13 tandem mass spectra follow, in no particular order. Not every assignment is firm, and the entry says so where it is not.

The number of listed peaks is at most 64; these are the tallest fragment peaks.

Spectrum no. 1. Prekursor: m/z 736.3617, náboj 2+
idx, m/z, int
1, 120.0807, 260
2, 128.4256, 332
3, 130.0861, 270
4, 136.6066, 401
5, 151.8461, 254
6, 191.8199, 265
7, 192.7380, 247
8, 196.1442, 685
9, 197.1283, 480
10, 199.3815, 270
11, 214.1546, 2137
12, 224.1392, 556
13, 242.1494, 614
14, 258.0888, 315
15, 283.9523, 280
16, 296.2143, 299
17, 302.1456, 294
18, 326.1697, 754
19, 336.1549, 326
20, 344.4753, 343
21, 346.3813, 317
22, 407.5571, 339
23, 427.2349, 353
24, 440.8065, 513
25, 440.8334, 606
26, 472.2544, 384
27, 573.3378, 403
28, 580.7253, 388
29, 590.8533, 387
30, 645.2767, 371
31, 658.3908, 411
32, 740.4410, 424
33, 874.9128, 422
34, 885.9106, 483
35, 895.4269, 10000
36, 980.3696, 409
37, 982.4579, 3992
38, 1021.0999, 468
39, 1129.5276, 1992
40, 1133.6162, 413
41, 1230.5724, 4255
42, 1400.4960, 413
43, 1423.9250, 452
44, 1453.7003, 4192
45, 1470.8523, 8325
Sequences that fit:
#1 QLTFSPSFSSQSR (confidence 0.90)
Calculated mass: 1470.7103 Da
Error: -1.0 ppm
Explained intensity: 50%
Interpreted peaks: y8 895.43, y9 982.46, y10 1129.53, y11 1230.57, b2 242.15, b2-H2O 224.14, b3-NH3 326.17, b4-H2O 472.25, a2 214.15, TFS internal 336.15, Imm-F 120.08

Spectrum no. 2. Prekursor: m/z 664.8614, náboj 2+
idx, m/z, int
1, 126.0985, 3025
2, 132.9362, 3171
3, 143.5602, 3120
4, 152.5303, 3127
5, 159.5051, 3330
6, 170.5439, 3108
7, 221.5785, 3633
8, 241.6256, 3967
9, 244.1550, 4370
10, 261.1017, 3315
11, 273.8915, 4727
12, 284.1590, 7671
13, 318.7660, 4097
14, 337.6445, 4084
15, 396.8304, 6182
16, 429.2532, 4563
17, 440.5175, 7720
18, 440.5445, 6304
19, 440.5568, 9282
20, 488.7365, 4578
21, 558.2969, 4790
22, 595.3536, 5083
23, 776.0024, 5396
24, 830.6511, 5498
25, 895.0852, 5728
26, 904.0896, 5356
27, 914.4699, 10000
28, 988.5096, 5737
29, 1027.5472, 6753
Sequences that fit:
#1 STILENLPNTAR (confidence 0.90)
Calculated mass: 1327.7096 Da
Error: -1.0 ppm
Explained intensity: 20%
Interpreted peaks: y5 558.30, y8 914.47, y9 1027.55, b3-H2O 284.16

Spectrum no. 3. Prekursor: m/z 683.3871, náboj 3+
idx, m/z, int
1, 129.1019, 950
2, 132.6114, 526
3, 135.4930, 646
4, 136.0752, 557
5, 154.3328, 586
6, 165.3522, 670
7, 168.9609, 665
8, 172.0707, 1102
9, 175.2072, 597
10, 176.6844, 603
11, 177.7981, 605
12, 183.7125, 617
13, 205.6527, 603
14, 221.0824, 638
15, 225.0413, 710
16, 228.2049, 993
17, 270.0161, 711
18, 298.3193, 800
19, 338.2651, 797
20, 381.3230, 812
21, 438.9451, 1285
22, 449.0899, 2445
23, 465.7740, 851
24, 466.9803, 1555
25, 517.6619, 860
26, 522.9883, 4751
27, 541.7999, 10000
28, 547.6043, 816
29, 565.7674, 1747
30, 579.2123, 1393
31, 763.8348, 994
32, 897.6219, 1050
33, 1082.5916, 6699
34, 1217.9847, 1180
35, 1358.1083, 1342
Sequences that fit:
#1 KARDLLATPSHEGAEILVK (confidence 0.60)
Interpreted peaks: y10 1082.59, y10 2+ 541.80, y1-H2O 129.10

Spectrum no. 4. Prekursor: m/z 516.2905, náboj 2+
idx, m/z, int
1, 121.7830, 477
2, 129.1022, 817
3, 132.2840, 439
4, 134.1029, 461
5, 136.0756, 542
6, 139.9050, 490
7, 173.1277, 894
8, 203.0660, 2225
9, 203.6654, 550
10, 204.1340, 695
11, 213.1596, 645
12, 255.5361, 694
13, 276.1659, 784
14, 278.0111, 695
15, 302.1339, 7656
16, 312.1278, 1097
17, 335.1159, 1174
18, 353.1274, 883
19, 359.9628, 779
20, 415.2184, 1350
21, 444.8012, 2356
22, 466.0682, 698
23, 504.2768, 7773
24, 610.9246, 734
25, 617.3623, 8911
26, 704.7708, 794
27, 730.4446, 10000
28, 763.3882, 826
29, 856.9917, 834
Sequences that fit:
#1 SDVLLVETR (confidence 0.99)
Calculated mass: 1030.5659 Da
Error: +0.6 ppm
Explained intensity: 70%
Interpreted peaks: y2 276.17, y4 504.28, y5 617.36, y6 730.44, b2 203.07, b3 302.13, b4 415.22, VL internal 213.16

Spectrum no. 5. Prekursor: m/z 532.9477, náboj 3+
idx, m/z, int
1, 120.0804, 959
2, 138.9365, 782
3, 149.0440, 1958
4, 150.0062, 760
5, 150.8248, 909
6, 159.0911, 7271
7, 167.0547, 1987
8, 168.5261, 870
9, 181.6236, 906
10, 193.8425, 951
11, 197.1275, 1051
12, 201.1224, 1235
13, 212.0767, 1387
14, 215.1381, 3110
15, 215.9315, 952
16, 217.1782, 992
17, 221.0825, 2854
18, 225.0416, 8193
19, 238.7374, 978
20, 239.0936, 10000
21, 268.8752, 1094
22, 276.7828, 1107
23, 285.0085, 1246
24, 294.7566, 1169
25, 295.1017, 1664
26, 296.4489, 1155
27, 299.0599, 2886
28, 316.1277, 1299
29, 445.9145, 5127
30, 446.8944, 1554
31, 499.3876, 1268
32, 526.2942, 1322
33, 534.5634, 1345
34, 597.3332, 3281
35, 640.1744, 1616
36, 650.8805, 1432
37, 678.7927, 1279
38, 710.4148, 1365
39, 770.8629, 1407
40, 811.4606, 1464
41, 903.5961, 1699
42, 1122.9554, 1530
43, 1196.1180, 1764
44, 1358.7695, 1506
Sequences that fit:
#1 ELWEVETLAEHIK (confidence 0.90)
Calculated mass: 1595.8195 Da
Error: +1.1 ppm
Explained intensity: 20%
Interpreted peaks: y4 526.29, y5 597.33, y6 710.41, y7 811.46, a2 215.14, Imm-W 159.09

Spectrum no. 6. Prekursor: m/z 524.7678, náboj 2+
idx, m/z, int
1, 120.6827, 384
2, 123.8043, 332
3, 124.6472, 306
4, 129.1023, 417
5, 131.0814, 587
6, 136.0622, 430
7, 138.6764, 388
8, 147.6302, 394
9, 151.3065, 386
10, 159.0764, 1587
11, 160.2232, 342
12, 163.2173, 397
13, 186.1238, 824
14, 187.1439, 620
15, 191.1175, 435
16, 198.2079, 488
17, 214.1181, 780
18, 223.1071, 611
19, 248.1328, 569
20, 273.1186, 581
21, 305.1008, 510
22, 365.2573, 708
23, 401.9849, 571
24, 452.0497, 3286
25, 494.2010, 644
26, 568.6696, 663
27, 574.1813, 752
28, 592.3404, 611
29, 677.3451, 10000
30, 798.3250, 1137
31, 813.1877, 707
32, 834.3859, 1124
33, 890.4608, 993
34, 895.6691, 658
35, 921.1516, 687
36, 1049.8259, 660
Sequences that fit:
#1 SANVGSEGLSK (confidence 0.90)
Calculated mass: 1047.5197 Da
Error: +1.3 ppm
Explained intensity: 41%
Interpreted peaks: y7 677.35, y9 890.46, b2 159.08, b3 273.12, y1-H2O 129.10, a2 131.08

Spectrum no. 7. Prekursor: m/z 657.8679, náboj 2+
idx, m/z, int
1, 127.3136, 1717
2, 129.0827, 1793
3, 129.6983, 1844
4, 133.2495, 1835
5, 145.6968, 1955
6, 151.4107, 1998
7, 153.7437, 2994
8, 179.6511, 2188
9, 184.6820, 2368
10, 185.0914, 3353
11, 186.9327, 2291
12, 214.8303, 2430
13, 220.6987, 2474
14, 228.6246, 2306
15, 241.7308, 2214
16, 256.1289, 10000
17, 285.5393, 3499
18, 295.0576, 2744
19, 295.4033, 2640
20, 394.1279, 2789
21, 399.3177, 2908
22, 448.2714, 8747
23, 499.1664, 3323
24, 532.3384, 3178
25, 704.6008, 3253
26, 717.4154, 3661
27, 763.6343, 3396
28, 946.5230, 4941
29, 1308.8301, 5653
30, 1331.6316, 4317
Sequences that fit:
#1 (+42.01)-AAAISAAVSLPSSK (confidence 0.90)
Calculated mass: 1313.7191 Da
Error: +1.6 ppm
Explained intensity: 22%
Interpreted peaks: y7 717.42, y10 946.52, b2 185.09, b3 256.13

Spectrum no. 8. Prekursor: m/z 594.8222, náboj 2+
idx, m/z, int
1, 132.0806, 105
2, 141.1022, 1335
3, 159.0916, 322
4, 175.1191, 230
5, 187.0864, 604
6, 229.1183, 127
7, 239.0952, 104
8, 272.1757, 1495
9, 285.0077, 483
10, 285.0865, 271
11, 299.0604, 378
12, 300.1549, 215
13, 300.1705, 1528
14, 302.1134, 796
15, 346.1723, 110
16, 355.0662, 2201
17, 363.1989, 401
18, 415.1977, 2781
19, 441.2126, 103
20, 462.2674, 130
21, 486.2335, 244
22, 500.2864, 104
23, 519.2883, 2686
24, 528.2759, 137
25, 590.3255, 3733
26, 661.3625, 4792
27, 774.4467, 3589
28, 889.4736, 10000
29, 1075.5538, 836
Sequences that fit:
#1 LWDLAAGVSTR (confidence 0.99)
Calculated mass: 1187.6299 Da
Error: -0.0 ppm
Explained intensity: 86%
Protein match: Small ribosomal subunit protein RACK1z (RACK1A, O24456)
Species: Arabidopsis thaliana
Interpreted peaks: y1 175.12, y3 363.20, y4 462.27, y5 519.29, y6 590.33, y7 661.36, y8 774.45, y9 889.47, y10 1075.55, b2 300.17, b3 415.20, b4 528.28, y3-NH3 346.17, a2 272.18, a4 500.29, DL internal 229.12, DLA internal 300.15, WD internal 302.11, WDLA internal 486.23, Imm-W 159.09

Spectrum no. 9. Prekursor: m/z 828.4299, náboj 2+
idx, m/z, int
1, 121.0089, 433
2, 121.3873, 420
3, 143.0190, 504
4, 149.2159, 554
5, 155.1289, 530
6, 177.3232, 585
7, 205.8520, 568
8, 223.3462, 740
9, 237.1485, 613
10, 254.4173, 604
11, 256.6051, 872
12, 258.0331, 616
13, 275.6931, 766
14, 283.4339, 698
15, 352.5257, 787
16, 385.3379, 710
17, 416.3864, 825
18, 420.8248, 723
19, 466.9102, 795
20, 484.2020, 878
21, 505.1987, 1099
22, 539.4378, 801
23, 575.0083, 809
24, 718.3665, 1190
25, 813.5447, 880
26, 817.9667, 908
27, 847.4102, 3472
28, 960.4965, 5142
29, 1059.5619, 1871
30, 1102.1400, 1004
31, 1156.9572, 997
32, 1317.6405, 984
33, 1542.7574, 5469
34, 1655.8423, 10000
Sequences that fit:
#1 IPQEEVLEINETNK (confidence 0.90)
Calculated mass: 1654.8414 Da
Error: +2.3 ppm
Explained intensity: 61%
Interpreted peaks: y6 718.37, y7 847.41, y8 960.50, y9 1059.56, y11 1317.64, y13 1542.76, precursor 1655.84, PQEE internal 484.20

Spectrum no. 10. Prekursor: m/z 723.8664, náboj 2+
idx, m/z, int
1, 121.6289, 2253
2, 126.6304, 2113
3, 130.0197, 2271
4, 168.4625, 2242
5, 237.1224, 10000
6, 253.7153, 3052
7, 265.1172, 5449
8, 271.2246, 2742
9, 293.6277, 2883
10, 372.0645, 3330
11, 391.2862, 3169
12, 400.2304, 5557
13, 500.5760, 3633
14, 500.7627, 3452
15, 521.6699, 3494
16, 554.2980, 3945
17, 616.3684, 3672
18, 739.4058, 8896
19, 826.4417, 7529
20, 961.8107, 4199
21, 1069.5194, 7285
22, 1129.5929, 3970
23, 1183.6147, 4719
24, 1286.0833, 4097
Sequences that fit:
#1 TYINESPIEPQR (confidence 0.90)
Calculated mass: 1445.7151 Da
Error: +2.2 ppm
Explained intensity: 43%
Interpreted peaks: y3 400.23, y6 739.41, y7 826.44, y9 1069.52, b2 265.12, a2 237.12

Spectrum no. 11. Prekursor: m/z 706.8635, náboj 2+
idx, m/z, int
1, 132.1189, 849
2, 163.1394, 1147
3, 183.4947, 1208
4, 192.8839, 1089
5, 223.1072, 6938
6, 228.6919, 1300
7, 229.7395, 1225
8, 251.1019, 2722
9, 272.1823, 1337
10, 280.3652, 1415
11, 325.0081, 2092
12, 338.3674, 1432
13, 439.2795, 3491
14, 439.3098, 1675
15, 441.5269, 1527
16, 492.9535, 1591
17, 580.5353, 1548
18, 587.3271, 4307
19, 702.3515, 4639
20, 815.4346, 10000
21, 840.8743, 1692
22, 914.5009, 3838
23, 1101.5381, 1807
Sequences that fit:
#1 SYFTVLDLANNR (confidence 0.90)
Calculated mass: 1411.7096 Da
Error: +2.0 ppm
Explained intensity: 55%
Interpreted peaks: y5 587.33, y6 702.35, y7 815.43, y8 914.50, b2 251.10, a2 223.11

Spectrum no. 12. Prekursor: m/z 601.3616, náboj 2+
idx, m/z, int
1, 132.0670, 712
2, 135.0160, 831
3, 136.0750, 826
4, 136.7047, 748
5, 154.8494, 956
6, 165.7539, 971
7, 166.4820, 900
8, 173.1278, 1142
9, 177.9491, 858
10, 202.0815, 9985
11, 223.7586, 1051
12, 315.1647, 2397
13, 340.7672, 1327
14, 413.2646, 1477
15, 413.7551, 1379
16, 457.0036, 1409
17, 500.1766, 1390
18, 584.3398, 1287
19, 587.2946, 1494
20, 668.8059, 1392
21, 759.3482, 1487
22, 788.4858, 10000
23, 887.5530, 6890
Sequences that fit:
#1 SNLVSTVIQLK (confidence 0.90)
Calculated mass: 1200.7078 Da
Error: +0.7 ppm
Explained intensity: 57%
Protein match: Probable pre-mRNA-splicing factor ATP-dependent RNA helicase DEAH9 (At4g18465, F4JRJ6)
Species: Arabidopsis thaliana
Interpreted peaks: y7 788.49, y8 887.55, b2 202.08, b3 315.16

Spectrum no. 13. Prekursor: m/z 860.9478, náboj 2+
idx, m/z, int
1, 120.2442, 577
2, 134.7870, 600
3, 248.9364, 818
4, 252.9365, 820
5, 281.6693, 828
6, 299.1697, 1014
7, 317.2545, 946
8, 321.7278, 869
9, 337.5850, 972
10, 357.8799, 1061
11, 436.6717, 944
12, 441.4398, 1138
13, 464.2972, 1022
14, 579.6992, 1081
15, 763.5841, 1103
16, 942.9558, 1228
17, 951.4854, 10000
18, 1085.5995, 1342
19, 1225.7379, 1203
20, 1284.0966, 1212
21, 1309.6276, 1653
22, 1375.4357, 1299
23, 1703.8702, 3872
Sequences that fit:
#1 QVALDSGVPAIAEHEGK (confidence 0.60)
Interpreted peaks: y9 951.49, y13 1309.63, b3 299.17

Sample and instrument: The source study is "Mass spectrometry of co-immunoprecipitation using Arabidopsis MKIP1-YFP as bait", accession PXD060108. This sample is of Arabidopsis thaliana origin. Co-immunoprecipitation with anti-YFP beads coupled to shotgun proteomics was used to identify proteins bound to the plastid protein MKIP1 in Arabidopsis lines expressing MKIP1-YFP, with untransformed wild-type (Col-0) plants as controls. Three independent experiments with multiple replicate plants were analysed separately. Protease: trypsin. Tandem mass spectra were obtained on Q Exactive. Fragment m/z values are singly charged equivalents where a charge could be assigned, and as recorded otherwise.